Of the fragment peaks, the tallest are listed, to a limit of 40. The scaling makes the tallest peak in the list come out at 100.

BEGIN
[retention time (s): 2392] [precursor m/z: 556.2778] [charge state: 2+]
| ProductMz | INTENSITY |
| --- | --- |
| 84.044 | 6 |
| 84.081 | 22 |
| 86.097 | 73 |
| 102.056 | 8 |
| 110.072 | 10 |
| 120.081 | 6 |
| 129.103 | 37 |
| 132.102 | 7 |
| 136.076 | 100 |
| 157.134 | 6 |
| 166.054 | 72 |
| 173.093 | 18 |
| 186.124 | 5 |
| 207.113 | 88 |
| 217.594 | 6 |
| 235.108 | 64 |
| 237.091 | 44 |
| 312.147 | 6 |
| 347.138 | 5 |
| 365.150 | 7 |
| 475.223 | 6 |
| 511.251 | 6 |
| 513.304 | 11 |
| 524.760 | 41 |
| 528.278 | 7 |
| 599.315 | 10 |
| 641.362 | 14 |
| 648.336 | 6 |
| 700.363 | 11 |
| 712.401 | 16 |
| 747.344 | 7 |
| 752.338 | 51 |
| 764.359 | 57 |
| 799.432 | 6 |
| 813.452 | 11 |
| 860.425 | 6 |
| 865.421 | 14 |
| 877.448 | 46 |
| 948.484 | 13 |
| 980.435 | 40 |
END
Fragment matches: 166.05 = y1 +M(+15.99), 237.09 = y2 +A, 365.15 = y3 +Q, 764.36 = y7, 877.45 = y8 +I, 948.48 = y9 +A, 235.11 = b2 +YA, 648.34 = b6, 102.06 = y1-64, 173.09 = y2-64, 347.14 = y3-18, 700.36 = y7-64, 813.45 = y8-64, 860.43 = y8-17, 207.11 = a2, 186.12 = GK internal, 84.04 = immonium Q-17, 84.08 = immonium K-17, 86.10 = immonium L/I, 136.08 = immonium Y
Suggested sequence: YAIGKDVQAM(+15.99) [confident]
Matched intensity: 68%
Backbone bonds with an ion: 7 of 9
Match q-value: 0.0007

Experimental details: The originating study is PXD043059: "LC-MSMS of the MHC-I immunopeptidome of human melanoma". Taxon: Homo sapiens. Sample details: extract: MHC class I immunoprecipitated peptides. The spectra come from peptides that were not subjected to protease digestion. MS/MS acquired on orbitrap.